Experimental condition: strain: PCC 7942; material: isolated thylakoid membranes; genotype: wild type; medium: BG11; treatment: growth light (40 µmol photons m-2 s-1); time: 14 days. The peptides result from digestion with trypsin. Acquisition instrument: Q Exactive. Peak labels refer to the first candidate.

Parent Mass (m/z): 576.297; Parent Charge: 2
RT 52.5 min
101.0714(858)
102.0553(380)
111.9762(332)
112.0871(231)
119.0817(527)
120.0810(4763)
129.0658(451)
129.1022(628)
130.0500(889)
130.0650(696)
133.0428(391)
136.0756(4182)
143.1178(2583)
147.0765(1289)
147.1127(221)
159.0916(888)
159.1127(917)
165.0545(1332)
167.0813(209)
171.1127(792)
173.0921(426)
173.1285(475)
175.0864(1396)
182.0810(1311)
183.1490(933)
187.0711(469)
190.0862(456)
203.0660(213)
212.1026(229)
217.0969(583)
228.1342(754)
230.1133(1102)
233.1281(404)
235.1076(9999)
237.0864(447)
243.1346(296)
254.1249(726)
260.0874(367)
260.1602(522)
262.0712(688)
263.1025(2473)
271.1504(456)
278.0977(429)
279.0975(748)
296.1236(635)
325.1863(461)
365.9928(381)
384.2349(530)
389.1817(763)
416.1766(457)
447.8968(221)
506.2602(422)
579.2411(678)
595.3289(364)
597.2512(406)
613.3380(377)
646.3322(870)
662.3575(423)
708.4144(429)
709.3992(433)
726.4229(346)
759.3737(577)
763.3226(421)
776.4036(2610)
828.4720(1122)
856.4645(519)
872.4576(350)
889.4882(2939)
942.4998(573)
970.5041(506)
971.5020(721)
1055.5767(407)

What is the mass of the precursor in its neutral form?
The neutral mass is 1150.579 Da, from (m/z − 1.00728) × 2.

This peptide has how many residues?
9 residues.

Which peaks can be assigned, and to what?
{"112.09": "immonium R-NH3", "120.08": "immonium F", "136.08": "immonium Y", "182.08": "y1", "228.13": "int. LN", "235.11": "a2", "263.10": "b2", "271.15": "int. NR", "279.10": "y2-NH3", "296.12": "y2", "325.19": "int. PIN", "384.23": "int. LNR", "506.26": "y4", "646.33": "b5", "662.36": "y5", "759.37": "y6-NH3", "776.40": "y6", "828.47": "a7", "856.46": "b7", "872.46": "y7-NH3", "889.49": "y7", "970.50": "b8"}

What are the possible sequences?
DFLNRPINY
Est. probability: 99%

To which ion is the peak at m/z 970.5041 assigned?
m/z 970.5041 corresponds to b8, i.e. the first 8 residues (DFLNRPIN), charge 1+.

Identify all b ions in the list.
b2, b5, b7 and b8.

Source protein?
DUF1400 domain-containing protein (Synpcc7942_0834, Q31Q04), residues 74 to 82; it is shared, with other genes numbering 1.

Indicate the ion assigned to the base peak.
m/z 235.1076 corresponds to a2, i.e. the first 2 residues (DF), charge 1+, minus CO.